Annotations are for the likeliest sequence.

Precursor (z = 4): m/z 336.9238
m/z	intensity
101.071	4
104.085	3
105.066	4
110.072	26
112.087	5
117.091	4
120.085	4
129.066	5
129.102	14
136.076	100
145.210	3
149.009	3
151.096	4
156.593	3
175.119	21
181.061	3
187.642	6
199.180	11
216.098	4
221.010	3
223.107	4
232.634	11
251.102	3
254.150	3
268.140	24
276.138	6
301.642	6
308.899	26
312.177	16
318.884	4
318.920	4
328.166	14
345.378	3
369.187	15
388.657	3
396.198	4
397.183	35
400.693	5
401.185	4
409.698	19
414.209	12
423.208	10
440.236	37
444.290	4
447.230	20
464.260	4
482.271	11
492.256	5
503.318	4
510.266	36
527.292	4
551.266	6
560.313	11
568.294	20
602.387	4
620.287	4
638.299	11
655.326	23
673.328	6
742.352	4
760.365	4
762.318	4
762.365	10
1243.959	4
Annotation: [(175.119, "y1"), (312.177, "y2"), (156.593, "y2^2"), (440.236, "y3"), (568.294, "y4"), (655.326, "y5"), (328.166, "y5^2"), (409.698, "y6^2"), (414.209, "b3"), (527.292, "b4"), (423.208, "y3-NH3"), (551.266, "y4-NH3"), (276.138, "y4-NH3^2"), (638.299, "y5-NH3"), (400.693, "y6-H2O^2"), (401.185, "y6-NH3^2"), (268.140, "b2-NH3"), (396.198, "b3-H2O"), (397.183, "b3-NH3"), (510.266, "b4-NH3"), (673.328, "b5-NH3"), (760.365, "b6-NH3"), (101.071, "a1"), (216.098, "int(SQ)"), (223.107, "int(YS-CO)"), (251.102, "int(YS)"), (110.072, "H immonium"), (112.087, "R-NH3 immonium"), (136.076, "Y immonium")]
Potential peptides:
1. QRELYSQQHR (0.99)
Modified residues: none; Formula: C56H89N21O18; Error: -2.5 ppm; Intensity explained: 67%; Bond coverage: 7 of 9; From protein: Nuclear receptor coactivator 1 (NCOA1, Q15788); Taxon: Homo sapiens; Measured neutral mass: 1343.666 Da; Residues the ladder does not order: Q1-E3

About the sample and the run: This one is from Homo sapiens. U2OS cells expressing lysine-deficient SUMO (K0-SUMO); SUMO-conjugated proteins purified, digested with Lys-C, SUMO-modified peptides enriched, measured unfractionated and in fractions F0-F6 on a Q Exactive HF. Conditions of this sample: strain: U2OS; material: cells; extract: SUMO-modified peptides enriched; method: Q Exactive HF, fractionated; fraction: fraction 3. Fragmentation type: HCD.